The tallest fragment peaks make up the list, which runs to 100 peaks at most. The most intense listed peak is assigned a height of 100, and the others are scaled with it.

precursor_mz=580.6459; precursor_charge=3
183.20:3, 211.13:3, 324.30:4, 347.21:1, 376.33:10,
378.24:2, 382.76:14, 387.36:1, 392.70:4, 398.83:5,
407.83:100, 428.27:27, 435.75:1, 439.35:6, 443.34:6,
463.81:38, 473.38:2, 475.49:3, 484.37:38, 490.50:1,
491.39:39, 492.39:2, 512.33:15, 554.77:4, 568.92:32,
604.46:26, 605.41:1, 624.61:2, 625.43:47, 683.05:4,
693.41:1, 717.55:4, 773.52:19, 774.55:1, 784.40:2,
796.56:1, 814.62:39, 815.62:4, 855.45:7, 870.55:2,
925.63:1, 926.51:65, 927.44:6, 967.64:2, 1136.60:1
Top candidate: (tmt)-C(cam)AYC(cam)AAPILDK(tmt) [99%]
Molecular formula: C71[13C]8H128N16[15N]2O21S2; Calculated mass: 1738.9152 Da; Bond coverage: 7 of 10; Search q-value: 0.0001; Order not shown by the fragments: C1-C4
What each peak is:
407.83: y5^2
926.51: b6
625.43: b9^2
814.62: y5
491.39: y2
463.81: b6^2
568.92: b8^2
428.27: b5^2
604.46: y3
512.33: b7^2
376.33: y1
855.45: b5
927.44: b6 isotope
398.83: y5-H2O^2
392.70: b4^2
717.55: y4
815.62: y5 isotope
683.05: b10^2
784.40: b4
492.39: y2 isotope
605.41: y3 isotope
1136.60: b8

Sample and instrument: The sample is from Homo sapiens. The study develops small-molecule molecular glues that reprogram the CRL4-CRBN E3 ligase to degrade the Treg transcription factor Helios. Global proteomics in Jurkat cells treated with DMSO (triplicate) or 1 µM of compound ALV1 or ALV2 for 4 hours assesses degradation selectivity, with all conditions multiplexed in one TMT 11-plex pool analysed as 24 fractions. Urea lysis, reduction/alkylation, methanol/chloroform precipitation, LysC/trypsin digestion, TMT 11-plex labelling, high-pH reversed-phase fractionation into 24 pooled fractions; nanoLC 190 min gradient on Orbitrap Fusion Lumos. Sample details: run type: fraction series; strain: Jurkat; material: cells; health: T-cell acute lymphoblastic leukemia cell line; time: 4 hours; tmt channels: vehicle (DMSO) x3, ALV1 1 µM, ALV2 1 µM; fraction: 17. Digestion of the proteins employed trypsin. Instrument: Orbitrap Fusion Lumos; fragmentation: CID. The fragment scans are low resolution (about ±0.5 m/z).